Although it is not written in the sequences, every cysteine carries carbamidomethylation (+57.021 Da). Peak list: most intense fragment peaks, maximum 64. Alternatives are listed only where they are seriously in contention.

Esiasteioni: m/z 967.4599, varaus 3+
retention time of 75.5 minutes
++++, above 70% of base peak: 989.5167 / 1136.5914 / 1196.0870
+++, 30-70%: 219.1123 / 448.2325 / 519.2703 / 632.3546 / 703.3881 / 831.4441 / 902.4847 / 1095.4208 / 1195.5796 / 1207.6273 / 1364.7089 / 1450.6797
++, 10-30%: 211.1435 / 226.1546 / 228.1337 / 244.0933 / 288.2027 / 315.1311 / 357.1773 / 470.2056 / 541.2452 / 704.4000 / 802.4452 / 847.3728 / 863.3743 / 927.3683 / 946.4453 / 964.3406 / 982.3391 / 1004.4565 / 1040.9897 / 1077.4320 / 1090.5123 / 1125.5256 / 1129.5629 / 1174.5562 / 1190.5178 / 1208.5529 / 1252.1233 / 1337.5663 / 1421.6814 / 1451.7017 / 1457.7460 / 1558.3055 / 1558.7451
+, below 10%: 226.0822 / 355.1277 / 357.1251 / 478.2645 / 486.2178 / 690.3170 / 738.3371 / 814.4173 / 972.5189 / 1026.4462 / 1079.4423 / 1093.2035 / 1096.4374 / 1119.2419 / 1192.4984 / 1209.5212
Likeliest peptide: TGLSM[+15.9949]DDMDLIELNEAFSAQALACIR (55%); or TGLSMDDM[+15.9949]DLIELNEAFSAQALACIR (45%)
The fragments leave the site open.
From protein: Acetyl-CoA acetyltransferase (HMP0721_1667, E6MHW2); Protein's organism: Pseudoramibacter alactolyticus
Assignments (best match):
- 219.1123: int. AF
- 226.0822: int. NE-H2O
- 228.1337: int. LN
- 244.0933: int. NE
- 288.2027: y2
- 315.1311: int. NEA
- 357.1773: int. ELN
- 448.2325: y3
- 486.2178: int. ELNE
- 519.2703: y4
- 632.3546: y5
- 703.3881: y6
- 814.4173: y7-NH3
- 831.4441: y7
- 902.4847: y8
- 964.3406: b9-H2O
- 982.3391: b9
- 989.5167: y9
- 1077.4320: b10-H2O
- 1095.4208: b10
- 1136.5914: y10
- 1190.5178: b11-H2O
- 1207.6273: y11
- 1337.5663: b12
- 1450.6797: p²⁺

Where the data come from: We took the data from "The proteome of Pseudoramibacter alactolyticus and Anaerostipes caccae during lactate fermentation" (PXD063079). Organisms in this study: Anaerostipes caccae and Pseudoramibacter alactolyticus. Experimental condition: material: cells; time: mid-exponential phase. The protease used was trypsin. Acquisition: HCD on Q Exactive.